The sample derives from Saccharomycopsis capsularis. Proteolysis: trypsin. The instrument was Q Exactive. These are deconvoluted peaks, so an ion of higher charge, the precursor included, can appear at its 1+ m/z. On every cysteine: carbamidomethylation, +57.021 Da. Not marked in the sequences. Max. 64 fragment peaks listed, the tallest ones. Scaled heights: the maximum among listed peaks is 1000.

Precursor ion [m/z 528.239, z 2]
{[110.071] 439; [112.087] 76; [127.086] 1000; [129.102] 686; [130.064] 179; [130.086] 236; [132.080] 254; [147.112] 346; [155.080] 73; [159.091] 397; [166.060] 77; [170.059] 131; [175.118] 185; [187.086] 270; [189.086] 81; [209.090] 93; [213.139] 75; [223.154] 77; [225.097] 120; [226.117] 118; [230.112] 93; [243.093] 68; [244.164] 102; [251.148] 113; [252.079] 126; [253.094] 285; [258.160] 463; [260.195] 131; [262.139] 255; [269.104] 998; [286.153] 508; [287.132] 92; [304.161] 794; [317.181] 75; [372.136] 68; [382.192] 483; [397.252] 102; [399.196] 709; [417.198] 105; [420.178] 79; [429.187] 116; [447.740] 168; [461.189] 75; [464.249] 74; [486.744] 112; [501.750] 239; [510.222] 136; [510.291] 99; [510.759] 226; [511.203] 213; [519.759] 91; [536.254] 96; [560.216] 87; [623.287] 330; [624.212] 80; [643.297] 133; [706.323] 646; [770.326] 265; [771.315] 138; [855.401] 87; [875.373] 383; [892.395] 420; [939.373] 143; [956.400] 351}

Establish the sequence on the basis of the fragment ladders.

The precursor ion at m/z 528.239 carries charge 2+, so its neutral mass is 1054.463 Da.

y series, C-terminal residue first, counted from water plus a proton (19.018):
y1 147.112: +128.094 = K
y2 262.139: +115.027 = D
y3 399.196: +137.057 = H
y4 536.254: +137.058 = H
y5 623.287: +87.033 = S
y6 770.326: +147.039 = M(+15.99)
y7 956.400: +186.074 = W
Step from the final y ion to the whole peptide (MH+): 99.07 = V

It matches VWM[+15.9949]SHHDK, which is 1054.465 Da by calculation.

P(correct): 99%
Interpreted peaks: 399.196 = y3, 129.102 = y1-H2O, 706.323 = y6-CH4SO, 286.153 = b2, 258.160 = a2, 110.071 = immonium H, 159.091 = immonium W, 956.400 = y7, 147.112 = y1, 623.287 = y5, 770.326 = y6, 262.139 = y2, 130.086 = y1-NH3, 939.373 = y7-NH3, 536.254 = y4